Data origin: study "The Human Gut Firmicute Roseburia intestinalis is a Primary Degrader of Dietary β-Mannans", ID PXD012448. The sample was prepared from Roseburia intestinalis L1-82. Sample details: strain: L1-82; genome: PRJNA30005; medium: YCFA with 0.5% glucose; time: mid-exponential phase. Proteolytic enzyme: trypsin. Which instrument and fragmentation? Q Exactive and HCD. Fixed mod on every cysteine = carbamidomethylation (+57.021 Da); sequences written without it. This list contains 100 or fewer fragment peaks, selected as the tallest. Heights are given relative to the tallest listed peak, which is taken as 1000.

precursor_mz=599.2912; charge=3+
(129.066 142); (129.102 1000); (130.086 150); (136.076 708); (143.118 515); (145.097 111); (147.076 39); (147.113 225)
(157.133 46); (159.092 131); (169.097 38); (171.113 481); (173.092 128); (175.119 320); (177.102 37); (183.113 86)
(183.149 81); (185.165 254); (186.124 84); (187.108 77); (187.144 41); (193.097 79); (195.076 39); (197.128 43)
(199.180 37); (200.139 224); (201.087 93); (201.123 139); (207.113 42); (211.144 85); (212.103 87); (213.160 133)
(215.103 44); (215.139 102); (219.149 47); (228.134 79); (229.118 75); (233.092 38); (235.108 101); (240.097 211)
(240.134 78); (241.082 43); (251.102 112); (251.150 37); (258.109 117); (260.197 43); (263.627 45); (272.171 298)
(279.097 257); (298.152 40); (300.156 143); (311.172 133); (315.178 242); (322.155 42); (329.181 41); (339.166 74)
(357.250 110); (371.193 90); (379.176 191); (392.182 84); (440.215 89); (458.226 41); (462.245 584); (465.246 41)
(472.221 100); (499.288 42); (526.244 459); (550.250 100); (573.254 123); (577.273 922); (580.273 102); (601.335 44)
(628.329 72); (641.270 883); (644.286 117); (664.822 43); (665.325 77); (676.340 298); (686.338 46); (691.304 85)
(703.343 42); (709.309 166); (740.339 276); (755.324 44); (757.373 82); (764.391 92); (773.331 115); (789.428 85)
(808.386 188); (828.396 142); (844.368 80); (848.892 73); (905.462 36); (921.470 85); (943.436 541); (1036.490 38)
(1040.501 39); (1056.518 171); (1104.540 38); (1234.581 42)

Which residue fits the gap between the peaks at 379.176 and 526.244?
The step is 147.068; phenylalanine (F) has residue mass 147.068 and matches it.

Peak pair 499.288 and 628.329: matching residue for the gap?
The step is 129.041; glutamate (E) has residue mass 129.043 and matches it.

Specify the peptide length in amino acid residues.
A total of 16 residues.

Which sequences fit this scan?
VAEAKEEADLVDFGM[+15.9949]R
Certainty: 99%

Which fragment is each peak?
a2: 143.118
b2: 171.113
y1: 175.119
y4++: 263.627
b3: 300.156
internal-EAK-H2O: 311.172
y3-CH4SO: 315.178
y2: 322.155
internal-EAK: 329.181
b4: 371.193
y3: 379.176
internal-EAKE: 458.226
y4-CH4SO: 462.245
b9++: 472.221
b5: 499.288
y4: 526.244
y5-CH4SO: 577.273
b6: 628.329
y5: 641.270
y6-CH4SO: 676.340
y6: 740.339
b7: 757.373
y7-CH4SO: 789.428
y15++: 848.892
b9: 943.436
b10: 1056.518
Looks chimeric with: YDIVEDGNFK [z=2] - y1 147.113, b2 279.097, b3 392.182, y4 465.246, y5 580.273, y6 709.309, y7 808.386, y8 921.470, y9 1036.490